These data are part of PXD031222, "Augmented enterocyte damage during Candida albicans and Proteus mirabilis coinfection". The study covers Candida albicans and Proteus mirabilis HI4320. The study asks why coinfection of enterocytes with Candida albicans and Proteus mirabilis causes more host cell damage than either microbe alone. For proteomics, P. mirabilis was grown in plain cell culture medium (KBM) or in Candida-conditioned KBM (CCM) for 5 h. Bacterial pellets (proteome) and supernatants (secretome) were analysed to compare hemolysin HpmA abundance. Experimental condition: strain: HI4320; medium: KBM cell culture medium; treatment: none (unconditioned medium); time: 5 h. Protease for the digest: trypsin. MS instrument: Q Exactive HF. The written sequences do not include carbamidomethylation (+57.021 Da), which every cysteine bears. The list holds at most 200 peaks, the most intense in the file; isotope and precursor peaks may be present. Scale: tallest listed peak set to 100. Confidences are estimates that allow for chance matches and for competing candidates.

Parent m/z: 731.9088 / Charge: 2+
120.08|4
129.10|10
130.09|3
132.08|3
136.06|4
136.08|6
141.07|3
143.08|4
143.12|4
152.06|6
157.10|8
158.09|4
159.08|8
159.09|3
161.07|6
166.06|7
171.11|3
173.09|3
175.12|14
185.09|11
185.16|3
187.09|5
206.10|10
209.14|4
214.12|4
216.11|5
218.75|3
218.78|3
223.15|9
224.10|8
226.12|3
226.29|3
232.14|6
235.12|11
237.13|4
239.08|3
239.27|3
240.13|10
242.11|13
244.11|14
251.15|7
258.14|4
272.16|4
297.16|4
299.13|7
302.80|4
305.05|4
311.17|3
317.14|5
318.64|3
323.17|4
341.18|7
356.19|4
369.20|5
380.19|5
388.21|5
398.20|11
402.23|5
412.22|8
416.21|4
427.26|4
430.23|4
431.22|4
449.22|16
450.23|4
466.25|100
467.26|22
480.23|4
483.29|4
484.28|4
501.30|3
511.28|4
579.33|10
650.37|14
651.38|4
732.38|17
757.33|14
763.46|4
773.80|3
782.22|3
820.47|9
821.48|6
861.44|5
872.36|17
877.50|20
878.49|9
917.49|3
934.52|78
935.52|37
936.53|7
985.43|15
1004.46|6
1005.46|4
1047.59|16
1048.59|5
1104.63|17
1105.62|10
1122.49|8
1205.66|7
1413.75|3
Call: VGTTGIGGGLAIPHGR, probability 0.99
PTMs: none | Monoisotopic mass: 1461.8052 Da | From protein: Nitrogen regulatory protein (ptsN, B4EXJ6) | Protein positions: 59-74 | Neutral mass: 1461.803 Da | Order not fixed by the main ion series: V1-G2
Peaks accounted for:
175.12: y_1
232.14: y_2
369.20: y_3
466.25: y_4
579.33: y_5
650.37: y_6
763.46: y_7
820.47: y_8
877.50: y_9
934.52: y_10
1047.59: y_11
1104.63: y_12
1205.66: y_13
157.10: b_2
258.14: b_3
416.21: b_5
158.09: y_1-NH3
449.22: y_4-NH3
402.23: y_8-NH3++
917.49: y_10-NH3
240.13: b_3-H2O
341.18: b_4-H2O
398.20: b_5-H2O
511.28: b_6-H2O
129.10: a_2
141.07: internal GT-H2O
143.12: internal GI-CO
159.08: internal GT
171.11: internal GI
235.12: internal PH
272.16: internal TGI
317.14: internal GTTG
467.26: y_4 isotope
651.38: y_6 isotope
935.52: y_10 isotope
936.53: y_10 2nd isotope
1048.59: y_11 isotope
1105.62: y_12 isotope
Looks chimeric with: GWVHIDCSATYR, 2+, precursor 732.84. Ions: b_2 244.11, y_6 757.33, y_7 872.36, y_8 985.43, y_9 1122.49